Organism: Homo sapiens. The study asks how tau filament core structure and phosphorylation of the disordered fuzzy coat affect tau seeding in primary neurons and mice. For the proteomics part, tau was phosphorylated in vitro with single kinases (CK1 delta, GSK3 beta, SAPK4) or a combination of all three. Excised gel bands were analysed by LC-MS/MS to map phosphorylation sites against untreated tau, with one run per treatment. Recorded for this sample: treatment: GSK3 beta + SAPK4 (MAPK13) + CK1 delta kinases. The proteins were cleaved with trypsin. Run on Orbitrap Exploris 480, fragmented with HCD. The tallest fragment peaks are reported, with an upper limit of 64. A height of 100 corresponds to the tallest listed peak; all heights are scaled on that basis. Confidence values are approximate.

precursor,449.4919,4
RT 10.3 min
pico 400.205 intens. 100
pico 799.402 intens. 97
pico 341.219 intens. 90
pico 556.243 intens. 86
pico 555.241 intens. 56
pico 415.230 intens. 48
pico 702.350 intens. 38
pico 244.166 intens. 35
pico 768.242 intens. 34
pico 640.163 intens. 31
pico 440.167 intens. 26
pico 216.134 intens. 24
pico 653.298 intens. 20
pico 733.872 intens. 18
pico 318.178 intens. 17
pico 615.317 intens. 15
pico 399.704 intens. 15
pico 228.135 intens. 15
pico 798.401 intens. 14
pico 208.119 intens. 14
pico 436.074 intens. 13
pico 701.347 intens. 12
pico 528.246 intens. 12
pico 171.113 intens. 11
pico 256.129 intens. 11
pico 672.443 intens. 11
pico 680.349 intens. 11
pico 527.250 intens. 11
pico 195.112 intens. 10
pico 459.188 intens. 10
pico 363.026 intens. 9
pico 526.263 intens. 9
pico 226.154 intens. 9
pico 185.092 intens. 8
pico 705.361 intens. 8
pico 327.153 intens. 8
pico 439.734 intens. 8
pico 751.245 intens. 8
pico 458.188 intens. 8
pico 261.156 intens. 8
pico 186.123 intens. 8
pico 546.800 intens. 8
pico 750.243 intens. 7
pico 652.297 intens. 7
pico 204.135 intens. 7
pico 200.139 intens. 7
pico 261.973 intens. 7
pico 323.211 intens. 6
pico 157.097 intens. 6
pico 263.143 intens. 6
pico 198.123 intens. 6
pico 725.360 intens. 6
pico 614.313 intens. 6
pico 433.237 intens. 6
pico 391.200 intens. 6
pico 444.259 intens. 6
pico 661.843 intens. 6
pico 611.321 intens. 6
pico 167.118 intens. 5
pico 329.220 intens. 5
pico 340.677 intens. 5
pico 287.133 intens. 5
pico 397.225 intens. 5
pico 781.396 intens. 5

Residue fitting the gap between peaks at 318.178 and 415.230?
The observed gap, 97.052, agrees with the residue mass of proline (P), 97.053.

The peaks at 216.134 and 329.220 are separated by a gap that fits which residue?
For a gap of 113.086, the match is leucine or isoleucine (L/I), with residue mass 113.084.

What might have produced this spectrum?
1. SKIGSTENLK[+57.0215]HQPGGGK | 0.85
2. other | 0.15

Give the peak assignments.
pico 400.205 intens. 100 [b8-H2O 2+]
pico 799.402 intens. 97 [b8-H2O]
pico 341.219 intens. 90 [none]
pico 556.243 intens. 86 [none]
pico 555.241 intens. 56 [none]
pico 415.230 intens. 48 [y5]
pico 702.350 intens. 38 [none]
pico 244.166 intens. 35 [none]
pico 768.242 intens. 34 [none]
pico 640.163 intens. 31 [none]
pico 440.167 intens. 26 [none]
pico 216.134 intens. 24 [b2]
pico 653.298 intens. 20 [none]
pico 733.872 intens. 18 [y14 2+]
pico 318.178 intens. 17 [y4]
pico 615.317 intens. 15 [none]
pico 399.704 intens. 15 [none]
pico 228.135 intens. 15 [b5-H2O 2+]
pico 798.401 intens. 14 [none]
pico 208.119 intens. 14 [y5 2+]
pico 436.074 intens. 13 [none]
pico 701.347 intens. 12 [none]
pico 528.246 intens. 12 [none]
pico 171.113 intens. 11 [none]
pico 256.129 intens. 11 [none]
pico 672.443 intens. 11 [none]
pico 680.349 intens. 11 [y7]
pico 527.250 intens. 11 [none]
pico 195.112 intens. 10 [none]
pico 459.188 intens. 10 [none]
pico 363.026 intens. 9 [none]
pico 526.263 intens. 9 [y6-NH3]
pico 226.154 intens. 9 [none]
pico 185.092 intens. 8 [none]
pico 705.361 intens. 8 [y13 2+]
pico 327.153 intens. 8 [none]
pico 439.734 intens. 8 [none]
pico 751.245 intens. 8 [none]
pico 458.188 intens. 8 [none]
pico 261.156 intens. 8 [y3]
pico 186.123 intens. 8 [y2-H2O]
pico 546.800 intens. 8 [y10 2+]
pico 750.243 intens. 7 [none]
pico 652.297 intens. 7 [none]
pico 204.135 intens. 7 [y2]
pico 200.139 intens. 7 [none]
pico 261.973 intens. 7 [none]
pico 323.211 intens. 6 [none]
pico 157.097 intens. 6 [none]
pico 263.143 intens. 6 [none]
pico 198.123 intens. 6 [b2-H2O]
pico 725.360 intens. 6 [y14-NH3 2+]
pico 614.313 intens. 6 [none]
pico 433.237 intens. 6 [y8 2+]
pico 391.200 intens. 6 [none]
pico 444.259 intens. 6 [none]
pico 661.843 intens. 6 [y12 2+]
pico 611.321 intens. 6 [y11 2+]
pico 167.118 intens. 5 [none]
pico 329.220 intens. 5 [b3]
pico 340.677 intens. 5 [y7 2+]
pico 287.133 intens. 5 [none]
pico 397.225 intens. 5 [none]
pico 781.396 intens. 5 [none]

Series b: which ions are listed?
b2 and b3.